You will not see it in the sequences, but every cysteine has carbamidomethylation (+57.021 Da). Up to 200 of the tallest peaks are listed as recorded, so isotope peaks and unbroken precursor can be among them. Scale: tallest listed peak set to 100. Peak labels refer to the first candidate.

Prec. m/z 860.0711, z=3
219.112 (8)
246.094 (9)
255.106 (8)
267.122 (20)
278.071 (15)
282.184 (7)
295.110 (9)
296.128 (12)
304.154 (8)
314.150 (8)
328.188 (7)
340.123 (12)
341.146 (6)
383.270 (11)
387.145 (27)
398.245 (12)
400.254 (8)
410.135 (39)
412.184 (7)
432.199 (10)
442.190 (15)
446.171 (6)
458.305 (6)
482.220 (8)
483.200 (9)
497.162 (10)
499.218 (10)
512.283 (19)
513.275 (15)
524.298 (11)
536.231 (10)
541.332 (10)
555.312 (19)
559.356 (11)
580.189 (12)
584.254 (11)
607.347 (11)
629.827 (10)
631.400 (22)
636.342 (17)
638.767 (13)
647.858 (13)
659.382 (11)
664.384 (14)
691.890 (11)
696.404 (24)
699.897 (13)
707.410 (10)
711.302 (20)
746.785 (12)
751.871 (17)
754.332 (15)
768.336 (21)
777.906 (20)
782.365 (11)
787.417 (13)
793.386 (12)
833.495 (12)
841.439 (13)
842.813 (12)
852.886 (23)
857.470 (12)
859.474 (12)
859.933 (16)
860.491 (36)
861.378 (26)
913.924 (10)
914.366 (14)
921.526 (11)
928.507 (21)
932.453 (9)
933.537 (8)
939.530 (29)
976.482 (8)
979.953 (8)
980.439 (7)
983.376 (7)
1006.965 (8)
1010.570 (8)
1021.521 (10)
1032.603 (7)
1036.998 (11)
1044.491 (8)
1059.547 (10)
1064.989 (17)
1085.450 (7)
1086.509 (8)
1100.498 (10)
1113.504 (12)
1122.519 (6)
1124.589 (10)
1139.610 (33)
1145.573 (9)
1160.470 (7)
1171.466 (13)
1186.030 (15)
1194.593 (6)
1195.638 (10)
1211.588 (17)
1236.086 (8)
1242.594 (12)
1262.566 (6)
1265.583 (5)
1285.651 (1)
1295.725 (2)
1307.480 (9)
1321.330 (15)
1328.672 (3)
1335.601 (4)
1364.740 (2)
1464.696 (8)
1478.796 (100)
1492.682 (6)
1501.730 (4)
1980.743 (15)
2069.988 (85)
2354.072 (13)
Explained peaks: 512.283 (y4) | 696.404 (y6) | 398.245 (y7^2+) | 939.530 (y9) | 1010.570 (y10) | 1139.610 (y11) | 2069.988 (y19) | 295.110 (b2) | 410.135 (b3) | 607.347 (y5-18) | 921.526 (y9-18) | 1285.651 (y12-17) | 913.924 (y17-17^2+) | 267.122 (a2) | 341.146 (int PEN) | 711.302 (int PENNQQ)
Call: YMDVPENNQQGYEAGSVALHVEK
Estimated probability: 90%
Alternatives: none close
Theoretical neutral mass: 2577.1806 Da
Matched intensity: 21%
Bond coverage: 9 of 22
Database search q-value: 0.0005

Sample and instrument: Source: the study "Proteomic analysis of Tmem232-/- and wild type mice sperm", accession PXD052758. In terms of species, the sample is from Mus musculus. Sample details: material: sperm from caudal epididymis; time: 8 weeks old; multiplexed genotypes: Tmem232 knockout and wild type. Digestion was done with trypsin. MS/MS acquired on timsTOF Pro. The software merged each recognised isotope cluster into one peak at charge 1.